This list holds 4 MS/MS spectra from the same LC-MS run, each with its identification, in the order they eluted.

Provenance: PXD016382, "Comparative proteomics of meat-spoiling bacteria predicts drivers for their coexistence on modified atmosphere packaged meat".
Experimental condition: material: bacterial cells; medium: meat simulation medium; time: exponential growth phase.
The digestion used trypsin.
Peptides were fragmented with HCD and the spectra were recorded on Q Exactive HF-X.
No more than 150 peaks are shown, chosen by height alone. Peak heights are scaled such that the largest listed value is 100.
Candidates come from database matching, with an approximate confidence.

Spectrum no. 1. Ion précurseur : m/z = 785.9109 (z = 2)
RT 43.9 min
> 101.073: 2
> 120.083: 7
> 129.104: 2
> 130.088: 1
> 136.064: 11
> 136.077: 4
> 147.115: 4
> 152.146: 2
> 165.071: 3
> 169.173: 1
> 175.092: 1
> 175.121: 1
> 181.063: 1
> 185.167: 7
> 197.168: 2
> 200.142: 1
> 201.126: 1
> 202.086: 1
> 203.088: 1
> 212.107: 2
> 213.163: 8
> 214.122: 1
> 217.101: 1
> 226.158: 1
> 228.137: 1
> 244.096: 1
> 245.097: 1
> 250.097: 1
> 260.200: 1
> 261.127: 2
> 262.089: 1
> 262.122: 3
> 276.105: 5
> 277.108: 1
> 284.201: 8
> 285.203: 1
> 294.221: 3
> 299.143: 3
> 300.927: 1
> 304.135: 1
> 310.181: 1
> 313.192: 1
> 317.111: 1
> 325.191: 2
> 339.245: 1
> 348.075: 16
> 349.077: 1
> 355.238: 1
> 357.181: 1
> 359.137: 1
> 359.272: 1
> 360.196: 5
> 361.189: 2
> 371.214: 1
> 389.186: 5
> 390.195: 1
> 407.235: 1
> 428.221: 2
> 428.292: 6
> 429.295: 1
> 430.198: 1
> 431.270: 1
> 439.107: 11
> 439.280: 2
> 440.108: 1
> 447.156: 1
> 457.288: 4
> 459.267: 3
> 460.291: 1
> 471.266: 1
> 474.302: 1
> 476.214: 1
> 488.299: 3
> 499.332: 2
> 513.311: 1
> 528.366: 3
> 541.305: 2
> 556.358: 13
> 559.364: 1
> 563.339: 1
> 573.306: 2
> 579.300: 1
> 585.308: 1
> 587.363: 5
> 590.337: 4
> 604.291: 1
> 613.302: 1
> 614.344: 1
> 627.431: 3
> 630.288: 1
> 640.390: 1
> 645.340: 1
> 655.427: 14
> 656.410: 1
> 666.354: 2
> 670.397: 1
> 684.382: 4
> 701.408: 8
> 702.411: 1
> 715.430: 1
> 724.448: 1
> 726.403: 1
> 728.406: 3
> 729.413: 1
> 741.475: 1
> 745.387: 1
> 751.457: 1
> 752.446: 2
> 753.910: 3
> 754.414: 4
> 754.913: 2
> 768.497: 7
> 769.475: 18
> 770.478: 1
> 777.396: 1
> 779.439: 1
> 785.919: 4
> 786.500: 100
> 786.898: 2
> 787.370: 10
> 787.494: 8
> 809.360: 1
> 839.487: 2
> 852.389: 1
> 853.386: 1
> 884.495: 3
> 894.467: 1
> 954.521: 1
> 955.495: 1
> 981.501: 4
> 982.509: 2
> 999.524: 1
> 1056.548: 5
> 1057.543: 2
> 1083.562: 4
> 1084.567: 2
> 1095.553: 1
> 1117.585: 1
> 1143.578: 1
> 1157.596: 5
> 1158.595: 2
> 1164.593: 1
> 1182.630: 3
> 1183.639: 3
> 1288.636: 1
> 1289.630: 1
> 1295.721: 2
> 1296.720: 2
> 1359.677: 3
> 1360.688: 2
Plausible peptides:
- M[Oxidation]QLVEDLYRPYK (90%)
Calculated monoisotopic mass: 1569.7861 Da
Interpreted peaks: 147.115 is y1 | 310.181 is y2 | 407.235 is y3 | 563.339 is y4 | 726.403 is y5 | 839.487 is y6 | 954.521 is y7 | 1083.562 is y8 | 1182.630 is y9 | 1295.721 is y10 | 276.105 is b2 | 389.186 is b3 | 1164.593 is b9 | 129.104 is y1-H2O | 130.088 is y1-NH3 | 212.107 is b2-CH4SO | 325.191 is b3-CH4SO | 753.910 is precursor-CH4SO++ | 777.396 is precursor-NH3++ | 101.073 is Q immonium | 136.077 is Y immonium | 277.108 is b2 isotope | 754.414 is precursor-CH4SO++ isotope | 754.913 is precursor-CH4SO++ 2nd isotope | 1084.567 is y8 isotope | 1183.639 is y9 isotope | 1296.720 is y10 isotope
Further peaks fit a co-eluting peptide: IVAMTGDGVNDAPALK/2 at m/z 786.42, with 213.163 is b2 | 260.200 is y2 | 284.201 is b3 | 428.292 is y4 | 499.332 is y5 | 728.406 is y7 | 884.495 is y9 | 999.524 is y10 | 1056.548 is y11 | 1157.596 is y12 | 1288.636 is y13 | 1359.677 is y14

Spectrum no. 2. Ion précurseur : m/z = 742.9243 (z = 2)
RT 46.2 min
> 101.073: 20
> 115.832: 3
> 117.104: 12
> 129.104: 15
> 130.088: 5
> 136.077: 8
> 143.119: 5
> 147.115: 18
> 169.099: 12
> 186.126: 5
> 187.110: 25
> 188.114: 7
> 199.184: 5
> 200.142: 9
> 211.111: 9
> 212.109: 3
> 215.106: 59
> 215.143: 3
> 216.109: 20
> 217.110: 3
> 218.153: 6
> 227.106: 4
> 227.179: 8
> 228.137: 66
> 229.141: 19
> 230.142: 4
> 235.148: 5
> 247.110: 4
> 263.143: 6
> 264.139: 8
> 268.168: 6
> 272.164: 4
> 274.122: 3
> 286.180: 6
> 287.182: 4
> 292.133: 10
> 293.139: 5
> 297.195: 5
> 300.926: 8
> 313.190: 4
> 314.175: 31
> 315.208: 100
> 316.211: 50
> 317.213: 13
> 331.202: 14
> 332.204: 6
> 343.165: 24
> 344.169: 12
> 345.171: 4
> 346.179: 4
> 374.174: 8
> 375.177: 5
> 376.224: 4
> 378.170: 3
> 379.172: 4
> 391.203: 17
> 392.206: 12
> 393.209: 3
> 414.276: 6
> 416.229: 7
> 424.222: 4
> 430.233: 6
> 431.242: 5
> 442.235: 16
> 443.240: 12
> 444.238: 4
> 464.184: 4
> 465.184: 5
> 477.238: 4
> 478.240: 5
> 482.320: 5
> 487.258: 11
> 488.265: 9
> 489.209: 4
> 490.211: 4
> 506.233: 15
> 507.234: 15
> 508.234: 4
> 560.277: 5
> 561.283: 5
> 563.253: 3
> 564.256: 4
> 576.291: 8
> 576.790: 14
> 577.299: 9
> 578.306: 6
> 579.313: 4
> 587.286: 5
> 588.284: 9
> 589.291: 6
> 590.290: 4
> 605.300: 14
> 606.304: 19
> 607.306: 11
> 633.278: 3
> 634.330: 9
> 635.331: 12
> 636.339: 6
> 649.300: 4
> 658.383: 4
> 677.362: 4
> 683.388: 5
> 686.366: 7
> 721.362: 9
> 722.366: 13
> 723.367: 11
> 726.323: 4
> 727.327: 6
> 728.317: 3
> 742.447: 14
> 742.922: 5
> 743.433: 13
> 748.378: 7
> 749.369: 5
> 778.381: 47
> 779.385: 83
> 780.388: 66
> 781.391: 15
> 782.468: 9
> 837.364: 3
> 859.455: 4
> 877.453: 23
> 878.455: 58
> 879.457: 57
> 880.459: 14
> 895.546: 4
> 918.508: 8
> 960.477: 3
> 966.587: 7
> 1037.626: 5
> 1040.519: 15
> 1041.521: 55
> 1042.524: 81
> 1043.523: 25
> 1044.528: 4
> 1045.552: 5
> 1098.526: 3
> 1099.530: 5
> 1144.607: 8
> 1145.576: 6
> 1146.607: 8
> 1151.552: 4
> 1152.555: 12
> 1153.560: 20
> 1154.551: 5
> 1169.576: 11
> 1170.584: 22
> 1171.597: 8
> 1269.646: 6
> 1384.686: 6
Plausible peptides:
- GKDFAAIVSNPPIR (85%)
- anything else (15%)
Calculated monoisotopic mass: 1483.8147 Da
From protein: Class I SAM-dependent methyltransferase (RAK27_12575, A0AAW9K4J4)
Protein positions: 124-137
Interpreted peaks: 482.320 is y4 | 683.388 is y6 | 782.468 is y7 | 895.546 is y8 | 966.587 is y9 | 1037.626 is y10 | 186.126 is b2 | 169.099 is b2-NH3 | 686.366 is b7-NH3 | 742.922 is precursor++
Further peaks fit a co-eluting peptide: VDVQYVGSFGDPAK/2 at m/z 741.38, with 147.115 is y1 | 215.106 is b2 | 218.153 is y2 | 314.175 is b3 | 315.208 is y3 | 430.233 is y4 | 442.235 is b4 | 487.258 is y5 | 605.300 is b5 | 634.330 is y6 | 721.362 is y7 | 778.381 is y8 | 877.453 is y9 | 1040.519 is y10

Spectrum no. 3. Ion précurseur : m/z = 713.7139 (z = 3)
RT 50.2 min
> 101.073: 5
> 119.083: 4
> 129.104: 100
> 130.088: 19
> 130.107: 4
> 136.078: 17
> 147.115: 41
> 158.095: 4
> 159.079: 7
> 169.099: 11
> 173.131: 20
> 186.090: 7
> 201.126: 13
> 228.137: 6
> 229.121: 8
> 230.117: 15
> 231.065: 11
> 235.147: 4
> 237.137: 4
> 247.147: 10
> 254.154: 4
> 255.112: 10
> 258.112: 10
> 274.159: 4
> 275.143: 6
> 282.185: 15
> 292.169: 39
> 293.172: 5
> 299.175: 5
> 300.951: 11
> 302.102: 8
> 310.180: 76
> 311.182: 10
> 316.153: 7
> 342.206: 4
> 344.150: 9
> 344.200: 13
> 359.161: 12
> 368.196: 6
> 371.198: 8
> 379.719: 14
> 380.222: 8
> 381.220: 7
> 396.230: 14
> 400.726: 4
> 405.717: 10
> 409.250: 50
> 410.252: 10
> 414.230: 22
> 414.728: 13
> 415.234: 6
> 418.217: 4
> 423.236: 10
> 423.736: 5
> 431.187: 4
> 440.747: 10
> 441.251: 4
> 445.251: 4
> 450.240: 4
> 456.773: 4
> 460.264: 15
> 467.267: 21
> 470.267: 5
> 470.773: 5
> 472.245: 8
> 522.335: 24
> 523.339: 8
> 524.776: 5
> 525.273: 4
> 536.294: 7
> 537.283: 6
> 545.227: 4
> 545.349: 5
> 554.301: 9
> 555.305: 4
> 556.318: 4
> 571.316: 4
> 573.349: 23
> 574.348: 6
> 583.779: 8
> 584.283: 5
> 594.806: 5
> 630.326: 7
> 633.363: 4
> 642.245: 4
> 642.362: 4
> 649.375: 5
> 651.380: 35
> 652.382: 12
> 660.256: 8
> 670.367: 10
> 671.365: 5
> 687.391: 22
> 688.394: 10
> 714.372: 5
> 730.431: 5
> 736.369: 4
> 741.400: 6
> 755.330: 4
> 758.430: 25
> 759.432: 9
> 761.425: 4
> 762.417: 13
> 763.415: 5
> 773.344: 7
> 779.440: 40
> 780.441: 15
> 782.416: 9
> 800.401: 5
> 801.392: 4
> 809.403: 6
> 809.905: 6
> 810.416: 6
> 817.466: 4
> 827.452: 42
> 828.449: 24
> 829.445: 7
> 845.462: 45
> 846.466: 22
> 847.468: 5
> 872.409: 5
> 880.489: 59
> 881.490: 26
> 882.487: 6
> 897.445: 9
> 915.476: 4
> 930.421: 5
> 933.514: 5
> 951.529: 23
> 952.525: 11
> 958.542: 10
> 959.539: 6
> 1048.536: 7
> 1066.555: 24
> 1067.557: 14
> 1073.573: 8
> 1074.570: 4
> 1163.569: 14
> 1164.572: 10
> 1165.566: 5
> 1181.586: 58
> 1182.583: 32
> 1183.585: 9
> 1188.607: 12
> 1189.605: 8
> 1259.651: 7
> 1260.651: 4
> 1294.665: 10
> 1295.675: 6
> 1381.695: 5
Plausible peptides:
- KYPALNASIDDATQEIVYK (99%)
Calculated monoisotopic mass: 2138.0895 Da
Interpreted peaks: 147.115 is y1 | 310.180 is y2 | 409.250 is y3 | 522.335 is y4 | 651.380 is y5 | 779.440 is y6 | 880.489 is y7 | 440.747 is y7++ | 951.529 is y8 | 1066.555 is y9 | 1181.586 is y10 | 1294.665 is y11 | 1381.695 is y12 | 292.169 is b2 | 460.264 is b4 | 573.349 is b5 | 687.391 is b6 | 344.200 is b6++ | 758.430 is b7 | 379.719 is b7++ | 845.462 is b8 | 423.236 is b8++ | 958.542 is b9 | 1073.573 is b10 | 1188.607 is b11 | 594.806 is b11++ | 1259.651 is b12 | 630.326 is b12++ | 809.403 is b15++ | 915.476 is b17++ | 129.104 is y1-H2O | 130.088 is y1-NH3 | 633.363 is y5-H2O | 761.425 is y6-H2O | 762.417 is y6-NH3 | 381.220 is y6-H2O++ | 933.514 is y8-H2O | 1048.536 is y9-H2O | 524.776 is y9-H2O++ | 1163.569 is y10-H2O | 274.159 is b2-H2O | 275.143 is b2-NH3 | 556.318 is b5-NH3 | 670.367 is b6-NH3 | 741.400 is b7-NH3 | 827.452 is b8-H2O | 414.230 is b8-H2O++ | 470.773 is b9-H2O++ | 736.369 is b14-NH3++ | 800.401 is b15-H2O++ | 545.349 is a5 | 730.431 is a7 | 817.466 is a8 | 158.095 is int NA-CO | 159.079 is int AS | 169.099 is int PA | 173.131 is int SI-CO | 186.090 is int NA | 201.126 is int SI | 228.137 is int LN | 229.121 is int ID | 230.117 is int TQ | 231.065 is int DD | 258.112 is int QE | 282.185 is int PAL | 299.175 is int ALN | 302.102 is int DDA | 316.153 is int SID | 342.206 is int EIV | 344.150 is int IDD | 359.161 is int TQE | 371.198 is int QEI | 396.230 is int PALN | 445.251 is int YPAL | 467.267 is int PALNA | 470.267 is int QEIV | 472.245 is int TQEI | 554.301 is int PALNAS | 101.073 is Q immonium | 136.078 is Y immonium | 130.107 is y1-H2O isotope | 293.172 is b2 isotope | 311.182 is y2 isotope | 380.222 is b7++ isotope | 410.252 is y3 isotope | 414.728 is b8-H2O++ isotope | 415.234 is b8-H2O++ 2nd isotope | 423.736 is b8++ isotope | 441.251 is y7++ isotope | 523.339 is y4 isotope | 525.273 is y9-H2O++ isotope | 555.305 is int PALNAS isotope | 574.348 is b5 isotope | 652.382 is y5 isotope | 671.365 is b6-NH3 isotope | 688.394 is b6 isotope | 759.432 is b7 isotope | 763.415 is y6-NH3 isotope | 780.441 is y6 isotope | 809.905 is b15++ isotope | 828.449 is b8-H2O isotope | 846.466 is b8 isotope | 847.468 is b8 2nd isotope | 881.490 is y7 isotope | 882.487 is y7 2nd isotope | 952.525 is y8 isotope | 959.539 is b9 isotope | 1067.557 is y9 isotope | 1074.570 is b10 isotope | 1164.572 is y10-H2O isotope | 1165.566 is y10-H2O 2nd isotope | 1182.583 is y10 isotope | 1183.585 is y10 2nd isotope | 1189.605 is b11 isotope | 1260.651 is b12 isotope | 1295.675 is y11 isotope

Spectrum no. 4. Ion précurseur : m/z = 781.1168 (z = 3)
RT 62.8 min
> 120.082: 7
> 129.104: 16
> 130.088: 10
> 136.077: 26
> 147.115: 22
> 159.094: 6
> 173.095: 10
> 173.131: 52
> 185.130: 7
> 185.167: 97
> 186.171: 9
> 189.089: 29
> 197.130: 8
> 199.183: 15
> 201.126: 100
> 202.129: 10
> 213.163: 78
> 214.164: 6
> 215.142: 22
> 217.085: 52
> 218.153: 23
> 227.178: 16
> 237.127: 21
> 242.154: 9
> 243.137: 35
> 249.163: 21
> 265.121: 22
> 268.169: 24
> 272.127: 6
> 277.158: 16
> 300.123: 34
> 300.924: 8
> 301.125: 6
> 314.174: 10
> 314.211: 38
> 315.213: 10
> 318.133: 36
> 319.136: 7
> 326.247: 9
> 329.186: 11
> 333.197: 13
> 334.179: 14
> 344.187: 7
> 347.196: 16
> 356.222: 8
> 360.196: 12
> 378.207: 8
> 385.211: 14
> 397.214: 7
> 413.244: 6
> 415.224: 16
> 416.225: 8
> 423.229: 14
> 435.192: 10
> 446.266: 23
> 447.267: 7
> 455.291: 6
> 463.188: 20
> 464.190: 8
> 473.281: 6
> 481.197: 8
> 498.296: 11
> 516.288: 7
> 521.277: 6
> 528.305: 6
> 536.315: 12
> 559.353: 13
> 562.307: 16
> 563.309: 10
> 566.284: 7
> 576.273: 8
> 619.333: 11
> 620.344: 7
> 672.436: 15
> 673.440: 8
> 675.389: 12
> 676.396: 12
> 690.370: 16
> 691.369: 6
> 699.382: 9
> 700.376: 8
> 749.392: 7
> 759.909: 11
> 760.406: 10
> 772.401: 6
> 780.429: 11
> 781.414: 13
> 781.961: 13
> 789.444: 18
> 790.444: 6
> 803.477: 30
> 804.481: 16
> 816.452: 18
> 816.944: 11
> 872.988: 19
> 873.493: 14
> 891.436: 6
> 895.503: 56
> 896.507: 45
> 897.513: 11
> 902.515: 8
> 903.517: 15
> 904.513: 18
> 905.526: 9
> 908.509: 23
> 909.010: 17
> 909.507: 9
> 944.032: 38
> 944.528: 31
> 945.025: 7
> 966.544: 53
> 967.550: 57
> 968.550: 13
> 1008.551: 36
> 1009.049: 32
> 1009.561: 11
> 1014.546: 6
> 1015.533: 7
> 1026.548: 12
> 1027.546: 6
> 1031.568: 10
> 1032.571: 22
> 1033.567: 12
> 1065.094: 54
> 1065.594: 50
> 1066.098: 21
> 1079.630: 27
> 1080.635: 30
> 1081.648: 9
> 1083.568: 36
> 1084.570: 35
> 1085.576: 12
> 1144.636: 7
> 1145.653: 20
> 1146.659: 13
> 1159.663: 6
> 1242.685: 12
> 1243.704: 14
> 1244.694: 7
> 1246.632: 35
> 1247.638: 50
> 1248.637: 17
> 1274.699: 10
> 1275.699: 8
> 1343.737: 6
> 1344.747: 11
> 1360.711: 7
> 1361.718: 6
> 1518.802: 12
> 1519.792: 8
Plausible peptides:
- VIIEAALLTEEEKIVAC[Carbamidomethyl]QLAK (99%)
Calculated monoisotopic mass: 2340.2974 Da
From protein: Deoxyribose-phosphate aldolase (deoC, A0AAW9K315)
Protein positions: 124-144
Interpreted peaks: 147.115 is y1 | 218.153 is y2 | 619.333 is y5 | 690.370 is y6 | 789.444 is y7 | 902.515 is y8 | 1159.663 is y10 | 1518.802 is y13 | 759.909 is y13++ | 816.452 is y14++ | 872.988 is y15++ | 908.509 is y16++ | 944.032 is y17++ | 1008.551 is y18++ | 1065.094 is y19++ | 213.163 is b2 | 326.247 is b3 | 455.291 is b4 | 129.104 is y1-H2O | 130.088 is y1-NH3 | 201.126 is y2-NH3 | 314.211 is y3-NH3 | 772.401 is y7-NH3 | 700.376 is y12-H2O++ | 185.167 is a2 | 272.127 is int EAA | 314.174 is int IEA | 344.187 is int LTE | 356.222 is int IIE | 385.211 is int IEAA | 186.171 is a2 isotope | 202.129 is y2-NH3 isotope | 214.164 is b2 isotope | 315.213 is y3-NH3 isotope | 691.369 is y6 isotope | 760.406 is y13++ isotope | 790.444 is y7 isotope | 873.493 is y15++ isotope | 909.010 is y16++ isotope | 909.507 is y16++ 2nd isotope | 944.528 is y17++ isotope | 945.025 is y17++ 2nd isotope | 1009.049 is y18++ isotope | 1065.594 is y19++ isotope | 1066.098 is y19++ 2nd isotope
Further peaks fit a co-eluting peptide: SLIYGMPVYLFEK/2 at m/z 780.43, with 423.229 is y3 | 536.315 is y4 | 699.382 is y5 | 895.503 is y7 | 1026.548 is y8 | 1083.568 is y9 | 1246.632 is y10